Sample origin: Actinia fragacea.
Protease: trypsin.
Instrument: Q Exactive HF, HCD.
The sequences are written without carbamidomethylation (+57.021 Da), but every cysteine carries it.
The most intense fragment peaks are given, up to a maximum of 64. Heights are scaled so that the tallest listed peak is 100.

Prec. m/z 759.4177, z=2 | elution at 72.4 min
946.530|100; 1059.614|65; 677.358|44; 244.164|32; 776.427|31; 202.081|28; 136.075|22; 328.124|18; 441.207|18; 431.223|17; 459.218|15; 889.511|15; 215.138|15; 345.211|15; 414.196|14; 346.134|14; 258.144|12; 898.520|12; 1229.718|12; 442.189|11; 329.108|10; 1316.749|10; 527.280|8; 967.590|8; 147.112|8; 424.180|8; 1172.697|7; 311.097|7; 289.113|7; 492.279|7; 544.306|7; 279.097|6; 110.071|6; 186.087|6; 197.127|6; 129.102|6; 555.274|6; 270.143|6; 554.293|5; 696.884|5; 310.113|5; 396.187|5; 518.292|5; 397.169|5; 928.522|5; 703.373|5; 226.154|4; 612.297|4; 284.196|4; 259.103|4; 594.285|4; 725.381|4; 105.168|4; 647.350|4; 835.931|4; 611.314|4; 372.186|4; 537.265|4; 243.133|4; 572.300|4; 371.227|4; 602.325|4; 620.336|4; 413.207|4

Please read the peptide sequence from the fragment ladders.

The precursor at m/z 759.4177, charge 2+, has a neutral mass of 1516.821 Da.

y ladder from the C-terminus, baseline water + proton = 19.018:
y1 147.112: +128.094 = K
y2 244.164: +97.052 = P
y3 345.211: +101.047 = T
y4 492.279: +147.068 = F
y5 620.336: +128.057 = Q
y6 677.358: +57.022 = G
y7 776.427: +99.069 = V
y8 889.511: +113.084 = L/I
y9 946.530: +57.019 = G
y10 1059.614: +113.084 = L/I
y11 1172.697: +113.083 = L/I
y12 1229.718: +57.021 = G
y13 1316.749: +87.031 = S
Intact peptide (MH+) less the final y ion: 201.08 = a mass that would fit N + S

In the b series, reading runs from the N-terminus and begins at a proton (1.007):
b2 202.081: +201.074 = a mass that would fit N + S
b3 289.113: +87.032 = S
b4 346.134: +57.021 = G
b5 459.218: +113.084 = L/I
b6 572.300: +113.082 = L/I

Together the steps give (201.074 Da)SGLLGLVGQFTPK, with each open stretch written as its mass. I and L are not distinguished.

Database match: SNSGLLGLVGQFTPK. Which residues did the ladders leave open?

SN accounts for the 201.074 gap (calc. 201.075).
The peptide's calculated mass is 1516.825 Da.

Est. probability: 99%
Marked peaks: 147.112 y1; 244.164 y2; 345.211 y3; 492.279 y4; 620.336 y5; 677.358 y6; 776.427 y7; 889.511 y8; 946.530 y9; 1059.614 y10; 1172.697 y11; 1229.718 y12; 1316.749 y13; 202.081 b2; 289.113 b3; 346.134 b4; 459.218 b5; 572.300 b6; 129.102 y1-H2O; 226.154 y2-H2O; 602.325 y5-H2O; 928.522 y9-H2O; 328.124 b4-H2O; 329.108 b4-NH3; 441.207 b5-H2O; 442.189 b5-NH3; 554.293 b6-H2O; 555.274 b6-NH3; 611.314 b7-H2O; 612.297 b7-NH3; 725.381 b8-NH3; 431.223 a5; 544.306 a6; 186.087 internal GQ; 258.144 internal SGL; 259.103 internal NSG; 284.196 internal GLL; 371.227 internal SGLL; 372.186 internal NSGL